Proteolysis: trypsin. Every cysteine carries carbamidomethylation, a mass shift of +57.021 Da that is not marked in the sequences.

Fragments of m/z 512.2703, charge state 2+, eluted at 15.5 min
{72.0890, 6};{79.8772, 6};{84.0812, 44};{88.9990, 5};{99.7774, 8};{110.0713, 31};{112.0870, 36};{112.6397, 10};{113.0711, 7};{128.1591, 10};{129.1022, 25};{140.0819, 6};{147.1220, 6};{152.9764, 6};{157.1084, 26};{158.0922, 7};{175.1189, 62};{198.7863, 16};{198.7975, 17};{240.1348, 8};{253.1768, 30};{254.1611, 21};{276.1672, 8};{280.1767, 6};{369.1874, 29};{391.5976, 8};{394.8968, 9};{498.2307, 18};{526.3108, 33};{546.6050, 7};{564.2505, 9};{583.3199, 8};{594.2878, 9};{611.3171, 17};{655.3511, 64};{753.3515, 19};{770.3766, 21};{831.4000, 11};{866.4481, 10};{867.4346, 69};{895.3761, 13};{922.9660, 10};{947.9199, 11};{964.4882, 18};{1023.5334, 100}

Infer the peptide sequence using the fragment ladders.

The 2+ precursor at m/z 512.2703 corresponds to a neutral mass of 1022.526 Da.

The y ions, taken from the C-terminus, build up from water plus a proton (19.018):
y1 175.1189: +156.1011 = R
y2 276.1672: +101.0483 = T
y4 526.3108: +250.1436 = a gap that could be H + L/I
y5 655.3511: +129.0403 = E
y6 770.3766: +115.0255 = D
y7 867.4346: +97.0580 = P
MH+ exceeds the last y ion by 156.10, corresponding to R

b series, read from the N-terminus, beginning at a proton (1.007):
b2 254.1611: +253.1538 = a gap that could be P + R
b3 369.1874: +115.0263 = D
b4 498.2307: +129.0433 = E
b5 611.3171: +113.0864 = L/I
Remaining mass between the last b ion and MH+ - H2O: 394.21 = a gap, left open

Given the precursor mass, the b ion at 611.3171 and the y ion at 276.1672 break bonds that are 137.06 apart: H

RPDEIHTR, calculated mass 1022.526 Da, is the peptide that was matched. Telling L from I takes more than these masses.

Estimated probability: 99%
Marked peaks: y1 175.12, y2 276.17, y4 526.31, y5 655.35, y6 770.38, y7 867.43, b2 254.16, b3 369.19, b4 498.23, b5 611.32, y1-H2O 157.11, y1-NH3 158.09, y6-NH3 753.35, b5-NH3 594.29, b7-H2O 831.40, a5 583.32, precursor 1023.53, immonium H 110.07, immonium R-NH3 112.09